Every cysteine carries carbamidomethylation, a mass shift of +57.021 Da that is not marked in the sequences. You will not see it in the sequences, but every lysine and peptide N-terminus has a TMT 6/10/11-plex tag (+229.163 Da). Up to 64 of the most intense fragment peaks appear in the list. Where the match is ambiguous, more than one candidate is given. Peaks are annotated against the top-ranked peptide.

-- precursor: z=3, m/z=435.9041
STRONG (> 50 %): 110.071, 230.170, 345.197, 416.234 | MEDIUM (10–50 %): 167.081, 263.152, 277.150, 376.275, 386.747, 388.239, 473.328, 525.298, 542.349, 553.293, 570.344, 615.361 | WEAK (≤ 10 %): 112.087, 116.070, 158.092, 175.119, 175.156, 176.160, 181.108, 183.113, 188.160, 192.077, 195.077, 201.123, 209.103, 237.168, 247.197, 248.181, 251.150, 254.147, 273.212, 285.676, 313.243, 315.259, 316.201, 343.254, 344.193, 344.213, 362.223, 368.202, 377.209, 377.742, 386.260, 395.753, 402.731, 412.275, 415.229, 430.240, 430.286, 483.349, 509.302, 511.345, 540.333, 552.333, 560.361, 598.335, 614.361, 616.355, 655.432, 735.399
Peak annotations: 110.071 [imm H] | 181.108 [int(AH-CO)] | 209.103 [int(AH)] | 230.170 [whole tag] | 237.168 [y2++] | 251.150 [int(HL)] | 277.150 [b3++] | 345.197 [b1] | 368.202 [b5-H3PO4++] | 376.275 [y1] | 377.209 [y4++] | 388.239 [a2] | 416.234 [b2] | 473.328 [y2] | 525.298 [a3] | 542.349 [y3-H3PO4] | 553.293 [b3] | 655.432 [y4-H3PO4] | 735.399 [b5-H3PO4]
Peptide candidates:
#1 DAHLS[Phospho]PK | firm
PTMs: phosphorylation on S5
Calculated monoisotopic mass: 1304.6895 Da
Precursor mass error: +0.7 ppm
Explained intensity: 69%
Bonds covered: 5 of 6
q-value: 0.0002
Source protein: Adenylate cyclase type 9 (ADCY9, O60503)
Observed mass: 1304.690 Da
Residues the ladder does not order: L4-S5

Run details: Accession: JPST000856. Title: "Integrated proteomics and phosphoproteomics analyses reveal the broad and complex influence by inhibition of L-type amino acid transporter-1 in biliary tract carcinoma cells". Biological source: Homo sapiens. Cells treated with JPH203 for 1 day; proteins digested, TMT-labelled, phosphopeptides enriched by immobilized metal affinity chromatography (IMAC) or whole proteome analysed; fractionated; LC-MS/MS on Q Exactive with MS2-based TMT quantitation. Sample conditions: strain: KKU-100; material: biliary tract cancer cells; extract: IMAC phosphopeptide enrichment. The proteins underwent trypsin digestion. For these measurements the instrument was Q Exactive.